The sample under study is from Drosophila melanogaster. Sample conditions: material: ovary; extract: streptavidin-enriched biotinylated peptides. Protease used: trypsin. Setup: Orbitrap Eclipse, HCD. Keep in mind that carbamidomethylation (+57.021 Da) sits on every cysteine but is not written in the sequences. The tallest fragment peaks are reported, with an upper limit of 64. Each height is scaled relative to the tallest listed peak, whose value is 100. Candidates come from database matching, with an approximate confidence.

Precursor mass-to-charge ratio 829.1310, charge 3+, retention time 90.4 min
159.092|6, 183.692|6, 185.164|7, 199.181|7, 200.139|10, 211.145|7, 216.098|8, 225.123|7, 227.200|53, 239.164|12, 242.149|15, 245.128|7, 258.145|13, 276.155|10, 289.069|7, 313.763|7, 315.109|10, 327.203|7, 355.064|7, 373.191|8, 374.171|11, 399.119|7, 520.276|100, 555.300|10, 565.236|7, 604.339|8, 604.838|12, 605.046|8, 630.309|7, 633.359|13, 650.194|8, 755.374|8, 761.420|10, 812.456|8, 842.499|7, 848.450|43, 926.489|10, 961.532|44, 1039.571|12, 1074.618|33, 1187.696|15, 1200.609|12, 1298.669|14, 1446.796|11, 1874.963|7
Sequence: LQELTNLNLCVILLSQLPFEK
Reliability: almost certain
Modified residues: only the fixed ones
Chemical formula: C113H189N27O33S
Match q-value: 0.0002
Protein: Origin recognition complex subunit 5 (Orc5, Q24169)
Location: 145-165
Precursor neutral mass: 2484.371 Da
Residues whose order the peaks leave open: L1-Q2, E3-L7, C10-V11, P18-F19, E20-K21
Fragment assignments: 211.145 = int. LP; 216.098 = int. TN; 225.123 = b2-17; 242.149 = b2; 245.128 = int. PF; 258.145 = y2-18; 276.155 = y2; 373.191 = int. LCV; 374.171 = int. PFE; 520.276 = y4; 633.359 = y5; 761.420 = y6; 812.456 = b7; 848.450 = y7; 926.489 = b8; 961.532 = y8; 1039.571 = b9; 1074.618 = y9; 1187.696 = y10; 1298.669 = b11; 1446.796 = y12